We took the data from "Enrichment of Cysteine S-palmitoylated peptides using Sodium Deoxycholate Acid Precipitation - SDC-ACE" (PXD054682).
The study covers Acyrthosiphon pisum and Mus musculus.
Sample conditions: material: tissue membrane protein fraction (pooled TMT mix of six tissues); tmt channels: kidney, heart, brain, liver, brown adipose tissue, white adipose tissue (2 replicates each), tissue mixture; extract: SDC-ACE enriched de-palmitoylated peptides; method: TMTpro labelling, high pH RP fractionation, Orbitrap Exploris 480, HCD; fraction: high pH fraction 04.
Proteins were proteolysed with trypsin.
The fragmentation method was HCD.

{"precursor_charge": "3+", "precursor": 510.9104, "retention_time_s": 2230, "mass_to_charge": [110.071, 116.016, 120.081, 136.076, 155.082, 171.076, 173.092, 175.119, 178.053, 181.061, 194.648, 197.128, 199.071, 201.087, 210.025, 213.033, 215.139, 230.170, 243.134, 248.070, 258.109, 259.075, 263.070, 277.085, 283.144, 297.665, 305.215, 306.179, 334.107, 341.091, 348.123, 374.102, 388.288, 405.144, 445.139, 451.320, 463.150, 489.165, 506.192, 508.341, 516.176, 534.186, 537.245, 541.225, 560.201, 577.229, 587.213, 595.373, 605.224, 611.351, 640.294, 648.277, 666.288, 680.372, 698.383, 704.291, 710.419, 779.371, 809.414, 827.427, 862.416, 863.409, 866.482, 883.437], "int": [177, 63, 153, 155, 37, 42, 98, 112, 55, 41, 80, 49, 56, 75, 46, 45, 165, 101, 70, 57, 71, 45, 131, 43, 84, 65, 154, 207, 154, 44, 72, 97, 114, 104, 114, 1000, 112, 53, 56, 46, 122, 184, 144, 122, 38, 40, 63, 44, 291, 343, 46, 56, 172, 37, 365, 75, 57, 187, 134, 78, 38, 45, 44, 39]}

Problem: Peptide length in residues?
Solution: 11 residues in total.

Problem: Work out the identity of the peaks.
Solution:
451.32: y1 +K[TMTpro]
611.35: y2 +C[Carbamidomethyl]
306.18: y2^2+
698.38: y3 +S
827.43: y4 +E
201.09: b2 +AE
348.12: b3 +M[Oxidation]
463.15: b4 +D
534.19: b5 +A
605.22: b6 +A
704.29: b7 +V
297.67: y2-17^2+
680.37: y3-18
809.41: y4-18
445.14: b4-18
516.18: b5-18
541.23: b6-64
587.21: b6-18
640.29: b7-64
173.09: a2
506.19: a5
577.23: a6
248.07: int. SC[Carbamidomethyl]
258.11: int. DAA
259.08: int. EM[Oxidation]-18
263.07: int. M[Oxidation]D
277.09: int. EM[Oxidation]
334.11: int. M[Oxidation]DA
405.14: int. M[Oxidation]DAA
305.22: whole tag

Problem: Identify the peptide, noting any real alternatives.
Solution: AEM[Oxidation]DAAVESC[Carbamidomethyl]K[TMTpro]
Est. probability: 99%

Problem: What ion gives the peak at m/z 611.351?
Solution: The peak at m/z 611.351 belongs to y2, i.e. the last 2 residues (CK), charge 1+.